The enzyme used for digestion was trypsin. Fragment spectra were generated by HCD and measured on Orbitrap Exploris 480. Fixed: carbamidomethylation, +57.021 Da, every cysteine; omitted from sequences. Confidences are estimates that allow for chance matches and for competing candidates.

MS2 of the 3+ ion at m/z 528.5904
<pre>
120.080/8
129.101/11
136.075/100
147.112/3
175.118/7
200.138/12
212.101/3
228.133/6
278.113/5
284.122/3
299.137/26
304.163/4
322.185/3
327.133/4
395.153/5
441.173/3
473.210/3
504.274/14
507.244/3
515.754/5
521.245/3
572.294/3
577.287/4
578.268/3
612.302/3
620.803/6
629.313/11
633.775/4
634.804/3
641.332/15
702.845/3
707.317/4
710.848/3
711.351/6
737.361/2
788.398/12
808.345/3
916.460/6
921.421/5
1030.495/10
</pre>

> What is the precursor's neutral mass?
1582.749 Da, obtained as 3 × (m/z − 1.00728).

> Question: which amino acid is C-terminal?
The residue is arginine (R).

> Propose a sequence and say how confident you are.
YYNLNQFHSIER (prob. 0.99)

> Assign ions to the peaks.
- 120.080: imm. F
- 136.075: imm. Y
- 175.118: y1
- 200.138: int(NL-CO)
- 228.133: int(NL)
- 278.113: int(YN)
- 299.137: a2
- 304.163: y2
- 327.133: b2
- 441.173: b3
- 504.274: y4
- 507.244: y8-NH3++
- 515.754: y8++
- 572.294: y9++
- 620.803: y10-NH3++
- 629.313: y10++
- 641.332: y5
- 710.848: y11++
- 788.398: y6
- 916.460: y7
- 1030.495: y8

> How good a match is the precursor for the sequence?
m/z (calc) = 528.5916; error = -2.2 ppm.

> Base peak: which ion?
m/z: 136.075 | Ion: imm. Y | Description: the immonium ion of tyrosine

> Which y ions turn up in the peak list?
y1, y2, y4, y5, y6, y7, y8, y9, y10 and y11.